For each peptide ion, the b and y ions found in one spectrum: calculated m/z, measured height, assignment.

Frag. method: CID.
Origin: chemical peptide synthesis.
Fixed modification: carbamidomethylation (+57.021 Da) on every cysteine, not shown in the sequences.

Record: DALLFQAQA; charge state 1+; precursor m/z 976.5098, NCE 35
-----
289.1506[1] [y3];
300.1554[3] [b3];
413.2395[7] [b4];
417.2092[8] [y4];
560.3079[14] [b5];
564.2776[15] [y5];
677.3617[9] [y6];
688.3665[28] [b6];
759.4036[100] [b7];
790.4457[8] [y7];
861.4828[1] [y8];
887.4622[90] [b8]
-----

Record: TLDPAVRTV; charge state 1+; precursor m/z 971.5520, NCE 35
-----
330.1660[1] [b3];
375.2350[1] [y3];
427.2187[1] [b4];
474.3035[1] [y4];
498.2558[1] [b5];
545.3406[1] [y5];
597.3243[1] [b6];
642.3933[100] [y6];
753.4254[1] [b7];
757.4203[1] [y7];
854.4730[1] [b8];
870.5043[1] [y8]
-----

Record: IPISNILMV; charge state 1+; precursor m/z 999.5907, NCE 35
-----
362.2108[1] [y3];
411.2602[8] [b4];
475.2949[8] [y4];
525.3031[55] [b5];
589.3378[7] [y5];
638.3872[100] [b6];
676.3698[2] [y6];
751.4713[51] [b7];
789.4539[4] [y7];
882.5117[84] [b8];
886.5067[24] [y8]
-----

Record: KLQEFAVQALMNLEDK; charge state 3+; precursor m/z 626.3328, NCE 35
-----
196.0948[1] [y3++];
242.1863[1] [b2];
250.1474[1] [b4++];
262.1397[11] [y2];
309.6583[1] [y5++];
323.6816[1] [b5++];
359.2001[5] [b6++];
370.2449[5] [b3];
375.1786[4] [y6++];
391.1823[10] [y3];
408.7343[13] [b7++];
431.7206[11] [y7++];
467.2391[12] [y8++];
472.7636[14] [b8++];
499.2875[14] [b4];
504.2664[13] [y4];
508.2822[78] [b9++];
531.2684[29] [y9++];
564.8242[84] [b10++];
580.8026[14] [y10++];
616.3212[9] [y11++];
618.3093[47] [y5];
630.3445[2] [b11++];
646.3559[9] [b5];
687.3659[14] [b12++];
689.8554[7] [y12++];
717.3930[30] [b6];
743.9080[31] [b13++];
749.3498[100] [y6];
754.3767[3] [y13++];
808.4293[38] [b14++];
816.4614[30] [b7];
818.4060[5] [y14++];
862.4339[38] [y7];
865.9427[28] [b15++];
874.9480[3] [y15++];
933.4710[30] [y8];
944.5200[8] [b8];
1015.5571[17] [b9];
1061.5295[7] [y9];
1128.6411[4] [b10];
1160.5980[1] [y10];
1231.6351[1] [y11];
1259.6816[1] [b11]
-----

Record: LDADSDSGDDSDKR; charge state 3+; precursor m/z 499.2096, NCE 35
-----
152.1106[1] [y2++];
175.1190[1] [y1];
209.6241[1] [y3++];
229.1183[17] [b2];
253.1401[1] [y4++];
300.1554[2] [b3];
303.2139[5] [y2];
310.6536[1] [y5++];
368.1670[1] [y6++];
396.6778[1] [y7++];
415.1823[3] [b4];
418.2408[1] [y3];
440.1938[9] [y8++];
497.7072[1] [y9++];
505.2729[1] [y4];
541.2233[32] [y10++];
598.7368[15] [y11++];
617.2413[1] [b6];
620.2998[1] [y5];
634.2553[100] [y12++];
661.2549[1] [b13++];
691.7687[55] [y13++];
704.2733[1] [b7];
735.3268[1] [y6];
761.2948[1] [b8];
792.3483[1] [y7];
876.3218[1] [b9];
879.3802[1] [y8];
991.3487[1] [b10];
994.4072[1] [y9];
1081.4392[1] [y10];
1193.4077[1] [b12];
1196.4662[1] [y11]
-----

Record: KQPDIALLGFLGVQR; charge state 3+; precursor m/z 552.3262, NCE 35
-----
175.1190[2] [y1];
201.6266[1] [y3++];
230.1373[1] [y4++];
235.1239[1] [b4++];
257.1608[1] [b2];
286.6794[2] [y5++];
303.1775[6] [y2];
327.1845[1] [b6++];
354.2136[1] [b3];
360.2136[4] [y6++];
383.7265[9] [b7++];
388.7243[4] [y7++];
402.2459[19] [y3];
440.2686[24] [b8++];
445.2664[9] [y8++];
459.2674[100] [y4];
468.7793[16] [b9++];
469.2405[7] [b4];
501.8084[3] [y9++];
537.3269[1] [y10++];
542.3135[23] [b10++];
572.3515[17] [y5];
582.3246[2] [b5];
598.8555[86] [b11++];
627.3663[19] [b12++];
651.3824[1] [y12++];
653.3617[5] [b6];
676.9005[16] [b13++];
699.9088[1] [y13++];
719.4199[13] [y6];
740.9297[28] [b14++];
763.9381[1] [y14++];
766.4457[19] [b7];
776.4413[37] [y7];
879.5298[3] [b8];
889.5254[2] [y8];
936.5513[5] [b9];
1002.6095[1] [y9];
1073.6466[1] [y10];
1083.6198[4] [b10];
1196.7037[1] [b11];
1253.7252[1] [b12];
1301.7576[1] [y12];
1352.7937[1] [b13]
-----

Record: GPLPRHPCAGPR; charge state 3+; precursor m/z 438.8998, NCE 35
-----
155.0815[5] [b2];
175.1190[2] [y1];
261.1634[1] [b5++];
268.1656[3] [b3];
272.1717[1] [y2];
280.6341[1] [y5++];
329.1605[100] [y6++];
329.1932[100] [y3];
329.6928[27] [b6++];
365.2183[1] [b4];
378.2192[1] [b7++];
397.6899[1] [y7++];
400.2303[13] [y4];
458.2345[2] [b8++];
475.7405[1] [y8++];
493.7531[1] [b9++];
521.3195[1] [b5];
522.2638[2] [b10++];
524.2669[78] [y9++];
560.2609[8] [y5];
570.7902[3] [b11++];
580.8089[10] [y10++];
629.3353[1] [y11++];
657.3137[6] [y6];
658.3784[48] [b6];
755.4311[1] [b7];
794.3726[1] [y7]
-----

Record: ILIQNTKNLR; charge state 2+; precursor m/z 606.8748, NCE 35
-----
175.1190[1] [y1];
227.1754[16] [b2];
288.2030[3] [y2];
316.1979[1] [y5++];
340.2595[3] [b3];
373.2194[2] [y6++];
402.2459[12] [y3];
406.2554[1] [b7++];
437.2487[12] [y7++];
463.2769[1] [b8++];
468.3181[2] [b4];
493.7907[100] [y8++];
519.8190[1] [b9++];
530.3409[9] [y4];
550.3328[37] [y9++];
582.3610[3] [b5];
631.3886[14] [y5];
683.4086[2] [b6];
745.4315[36] [y6];
811.5036[2] [b7];
873.4901[43] [y7];
925.5466[3] [b8];
986.5742[25] [y8];
1038.6306[4] [b9];
1099.6582[1] [y9]
-----

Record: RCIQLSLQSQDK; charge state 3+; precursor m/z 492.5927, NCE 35
-----
147.1128[1] [y1];
159.0732[1] [b2++];
215.6152[1] [b3++];
239.1188[1] [y4++];
262.1397[10] [y2];
279.6445[17] [b4++];
303.1481[8] [y5++];
317.1390[2] [b2];
336.1865[25] [b5++];
359.6901[17] [y6++];
379.7025[46] [b6++];
390.1983[12] [y3];
403.2061[22] [y7++];
430.2231[9] [b3];
436.2446[30] [b7++];
459.7482[9] [y8++];
477.2303[64] [y4];
500.2738[15] [b8++];
523.7775[2] [y9++];
543.7899[22] [b9++];
558.2817[34] [b4];
580.3195[1] [y10++];
605.2889[100] [y5];
607.8192[13] [b10++];
660.3348[5] [y11++];
665.3326[9] [b11++];
671.3657[26] [b5];
718.3730[35] [y6];
758.3978[24] [b6];
805.4050[24] [y7];
871.4818[6] [b7];
918.4891[7] [y8];
999.5404[1] [b8];
1046.5476[1] [y9]
-----

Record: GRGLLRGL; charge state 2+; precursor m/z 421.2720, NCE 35
-----
132.1019[4] [y1];
189.1234[13] [y2];
192.6213[1] [b4++];
214.1299[17] [b2];
249.1634[1] [b5++];
271.1513[3] [b3];
286.2000[1] [y5++];
314.7107[1] [y6++];
327.2139[85] [b6++];
345.2245[12] [y3];
355.7246[21] [b7++];
384.2354[45] [b4];
392.7612[8] [y7++];
458.3085[26] [y4];
497.3195[39] [b5];
571.3926[11] [y5];
628.4141[100] [y6];
653.4205[1] [b6];
710.4420[3] [b7]
-----